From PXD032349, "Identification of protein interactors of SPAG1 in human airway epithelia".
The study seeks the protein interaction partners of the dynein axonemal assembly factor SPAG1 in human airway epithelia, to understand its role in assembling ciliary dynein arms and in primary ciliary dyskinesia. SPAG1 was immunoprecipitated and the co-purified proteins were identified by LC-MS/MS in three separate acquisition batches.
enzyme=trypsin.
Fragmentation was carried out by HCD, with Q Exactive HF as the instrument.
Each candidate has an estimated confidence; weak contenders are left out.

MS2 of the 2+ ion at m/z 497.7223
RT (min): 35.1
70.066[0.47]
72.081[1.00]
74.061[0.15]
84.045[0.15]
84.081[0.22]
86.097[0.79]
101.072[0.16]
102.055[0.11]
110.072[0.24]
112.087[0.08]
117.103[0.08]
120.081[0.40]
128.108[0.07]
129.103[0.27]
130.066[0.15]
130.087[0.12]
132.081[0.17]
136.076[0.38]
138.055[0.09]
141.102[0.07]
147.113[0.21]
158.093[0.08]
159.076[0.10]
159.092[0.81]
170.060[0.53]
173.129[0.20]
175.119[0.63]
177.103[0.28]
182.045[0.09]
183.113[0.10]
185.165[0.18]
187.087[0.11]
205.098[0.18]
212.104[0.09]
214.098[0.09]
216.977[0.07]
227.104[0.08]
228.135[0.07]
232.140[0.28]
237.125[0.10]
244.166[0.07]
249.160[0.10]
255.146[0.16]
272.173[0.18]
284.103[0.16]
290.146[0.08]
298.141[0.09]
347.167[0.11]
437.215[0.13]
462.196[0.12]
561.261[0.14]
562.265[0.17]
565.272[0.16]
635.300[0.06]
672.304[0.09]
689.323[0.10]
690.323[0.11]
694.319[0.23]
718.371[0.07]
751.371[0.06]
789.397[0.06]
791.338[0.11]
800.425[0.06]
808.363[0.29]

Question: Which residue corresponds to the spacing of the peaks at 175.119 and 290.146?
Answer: The residue matching the gap of 115.027 is aspartate (D), residue mass 115.027.

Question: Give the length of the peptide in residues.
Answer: 7 residues long.

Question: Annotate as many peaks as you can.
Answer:
* 84.045 = immonium E-H2O
* 101.072 = immonium Q
* 102.055 = immonium E
* 112.087 = immonium R-NH3
* 120.081 = immonium F
* 158.093 = y1-NH3
* 159.092 = immonium W
* 175.119 = y1
* 284.103 = b2-NH3
* 290.146 = y2
* 437.215 = y3
* 565.272 = y4
* 694.319 = y5
* 791.338 = y6-NH3
* 808.363 = y6

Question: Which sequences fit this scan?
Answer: WNEQFDR
Conf.: 99%
Other candidates: n/a
Probably mixed in: GFVQVDDGR (2+), giving b2 205.098, y2 232.140, y3 347.167, y4 462.196, y5 561.261, y6 689.323